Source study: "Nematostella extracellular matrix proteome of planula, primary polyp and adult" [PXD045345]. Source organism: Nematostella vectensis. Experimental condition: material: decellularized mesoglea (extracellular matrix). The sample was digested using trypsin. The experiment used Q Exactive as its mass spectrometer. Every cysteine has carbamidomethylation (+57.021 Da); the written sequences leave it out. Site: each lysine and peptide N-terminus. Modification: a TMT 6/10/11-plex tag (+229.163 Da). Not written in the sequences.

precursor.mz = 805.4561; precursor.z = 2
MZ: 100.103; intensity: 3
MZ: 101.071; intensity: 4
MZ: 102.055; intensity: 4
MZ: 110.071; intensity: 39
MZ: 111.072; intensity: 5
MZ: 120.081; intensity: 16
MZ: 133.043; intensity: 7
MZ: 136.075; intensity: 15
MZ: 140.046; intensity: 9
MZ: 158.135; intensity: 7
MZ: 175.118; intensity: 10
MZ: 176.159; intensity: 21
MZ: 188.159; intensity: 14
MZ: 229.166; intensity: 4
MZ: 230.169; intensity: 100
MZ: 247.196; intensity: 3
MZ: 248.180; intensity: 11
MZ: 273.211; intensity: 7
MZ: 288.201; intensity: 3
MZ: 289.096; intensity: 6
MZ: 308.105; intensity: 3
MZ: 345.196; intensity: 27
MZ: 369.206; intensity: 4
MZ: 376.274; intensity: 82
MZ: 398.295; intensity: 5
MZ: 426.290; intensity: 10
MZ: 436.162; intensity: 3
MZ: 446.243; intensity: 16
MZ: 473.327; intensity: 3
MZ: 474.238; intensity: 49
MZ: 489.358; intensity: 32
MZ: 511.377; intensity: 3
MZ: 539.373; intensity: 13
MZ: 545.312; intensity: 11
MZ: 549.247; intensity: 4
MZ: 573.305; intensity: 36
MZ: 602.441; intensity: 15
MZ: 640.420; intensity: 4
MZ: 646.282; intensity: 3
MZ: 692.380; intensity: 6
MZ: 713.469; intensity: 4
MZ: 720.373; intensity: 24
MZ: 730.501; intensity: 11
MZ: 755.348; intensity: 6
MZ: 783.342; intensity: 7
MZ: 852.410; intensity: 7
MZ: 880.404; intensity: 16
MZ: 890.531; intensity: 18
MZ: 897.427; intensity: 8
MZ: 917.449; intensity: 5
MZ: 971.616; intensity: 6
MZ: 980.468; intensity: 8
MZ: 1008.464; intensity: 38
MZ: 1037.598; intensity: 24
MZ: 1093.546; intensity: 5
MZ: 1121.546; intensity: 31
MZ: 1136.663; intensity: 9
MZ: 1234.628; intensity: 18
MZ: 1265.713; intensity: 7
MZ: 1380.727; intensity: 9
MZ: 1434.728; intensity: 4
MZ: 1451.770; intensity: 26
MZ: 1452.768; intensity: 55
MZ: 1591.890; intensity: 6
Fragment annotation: 376.27 = y1, 489.36 = y2, 602.44 = y3, 730.50 = y4, 890.53 = y5, 1037.60 = y6, 1136.66 = y7, 1265.71 = y8, 345.20 = b1, 474.24 = b2, 573.31 = b3, 720.37 = b4, 880.40 = b5, 1008.46 = b6, 1121.55 = b7, 1234.63 = b8, 713.47 = y4-NH3, 446.24 = a2, 545.31 = a3, 692.38 = a4, 852.41 = a5, 980.47 = a6, 1093.55 = a7, 289.10 = int. CQ, 308.11 = int. FC, 436.16 = int. FCQ, 549.25 = int. FCQL, 101.07 = imm Q, 102.06 = imm E, 120.08 = imm F, 133.04 = imm C(cam), 230.17 = intact tag
Possible peptides:
- DEVFCQLIK (confident)
PTMs: only the fixed ones | Elemental formula: C67[13C]8H122N14[15N]2O20S | Error: +1.6 ppm | Measured neutral mass: 1608.898 Da